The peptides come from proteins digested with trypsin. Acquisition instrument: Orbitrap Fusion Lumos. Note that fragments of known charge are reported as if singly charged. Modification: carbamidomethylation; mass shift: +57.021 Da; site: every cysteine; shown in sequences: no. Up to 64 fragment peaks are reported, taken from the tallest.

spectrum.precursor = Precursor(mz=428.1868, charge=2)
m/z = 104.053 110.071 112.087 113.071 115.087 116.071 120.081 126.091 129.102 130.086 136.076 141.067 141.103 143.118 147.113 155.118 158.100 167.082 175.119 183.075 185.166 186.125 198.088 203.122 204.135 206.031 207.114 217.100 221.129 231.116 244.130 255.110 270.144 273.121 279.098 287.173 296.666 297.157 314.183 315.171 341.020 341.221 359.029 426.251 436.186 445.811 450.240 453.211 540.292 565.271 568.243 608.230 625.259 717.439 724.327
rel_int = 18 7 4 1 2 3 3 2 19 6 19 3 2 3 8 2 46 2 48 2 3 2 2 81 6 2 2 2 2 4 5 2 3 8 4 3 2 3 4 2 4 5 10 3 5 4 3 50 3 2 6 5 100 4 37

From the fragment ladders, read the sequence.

The 2+ precursor at m/z 428.1868 corresponds to a neutral mass of 854.359 Da.

y ions: C-terminus first, starting mass water plus a proton (19.018):
y1 175.119: +156.101 = R
y3 453.211: +278.092 = a gap that fits D + Y, or F + M, or M + M(+15.99) (order open)
y4 568.243: +115.032 = D
y5 625.259: +57.016 = G
y6 724.327: +99.068 = V
Interval from the last y ion to the full peptide (MH+): 131.04 = M

The steps fix MVGD<278.092>R, where a mass stands for residues that they leave open.

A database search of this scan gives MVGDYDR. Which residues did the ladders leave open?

278.092 Da is YD, whose residues add up to 278.090.
Total: 854.359 Da calculated, 854.359 Da from the precursor.

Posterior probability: 99%
Identified fragments: M immonium at 104.053, R-NH3 immonium at 112.087, Y immonium at 136.076, y1 at 175.119, a2 at 203.122, b2 at 231.116, y2-NH3 at 273.121, DY internal at 279.098, y3-NH3 at 436.186, y3 at 453.211, y4 at 568.243, y5-NH3 at 608.230, y5 at 625.259, y6 at 724.327